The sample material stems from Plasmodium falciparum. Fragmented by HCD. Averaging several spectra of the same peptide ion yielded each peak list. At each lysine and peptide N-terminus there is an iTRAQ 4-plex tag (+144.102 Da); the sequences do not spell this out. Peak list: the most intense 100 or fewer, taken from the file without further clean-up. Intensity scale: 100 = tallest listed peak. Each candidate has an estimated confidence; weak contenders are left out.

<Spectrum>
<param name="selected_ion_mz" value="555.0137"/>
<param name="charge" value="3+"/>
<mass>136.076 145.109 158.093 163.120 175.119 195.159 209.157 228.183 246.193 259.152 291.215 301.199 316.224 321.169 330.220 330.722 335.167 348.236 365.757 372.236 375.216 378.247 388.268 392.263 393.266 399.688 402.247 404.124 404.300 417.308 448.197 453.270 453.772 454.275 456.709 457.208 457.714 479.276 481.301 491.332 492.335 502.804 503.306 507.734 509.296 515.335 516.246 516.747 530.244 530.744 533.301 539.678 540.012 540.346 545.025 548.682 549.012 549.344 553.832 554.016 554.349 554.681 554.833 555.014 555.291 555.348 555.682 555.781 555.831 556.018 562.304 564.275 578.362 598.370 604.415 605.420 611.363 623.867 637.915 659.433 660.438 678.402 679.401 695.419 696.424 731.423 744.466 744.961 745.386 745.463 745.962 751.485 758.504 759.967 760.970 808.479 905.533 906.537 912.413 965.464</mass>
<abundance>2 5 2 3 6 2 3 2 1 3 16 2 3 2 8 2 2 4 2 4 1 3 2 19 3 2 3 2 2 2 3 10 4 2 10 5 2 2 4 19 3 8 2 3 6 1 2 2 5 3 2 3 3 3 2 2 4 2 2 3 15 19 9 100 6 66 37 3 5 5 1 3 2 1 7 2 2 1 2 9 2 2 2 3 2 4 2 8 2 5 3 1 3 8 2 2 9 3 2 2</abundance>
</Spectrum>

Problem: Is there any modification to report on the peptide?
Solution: No.

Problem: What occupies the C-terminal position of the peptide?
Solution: R (arginine).

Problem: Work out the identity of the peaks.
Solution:
mz,ion
175.119,y1
808.479,y5
905.533,y6
453.270,y6^2+
502.804,y7^2+
623.867,y9^2+
417.308,b1
209.157,b1^2+
659.433,b3
330.220,b3^2+
758.504,b4
637.915,b7^2+
744.961,b9^2+
158.093,y1-17
549.012,p-18^3+
555.014,p^3+
731.423,internal PFKVD
145.109,intact tag
330.722,b3^2+ iso1
453.772,y6^2+ iso1
454.275,y6^2+ iso2
503.306,y7^2+ iso1
549.344,p-18^3+ iso1
555.348,p^3+ iso1
555.682,p^3+ iso2
556.018,p^3+ iso3
660.438,b3 iso1
745.463,b9^2+ iso1
745.962,b9^2+ iso2
906.537,y6 iso1

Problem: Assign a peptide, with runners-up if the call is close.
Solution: KIEVPFKVDR
How sure: very high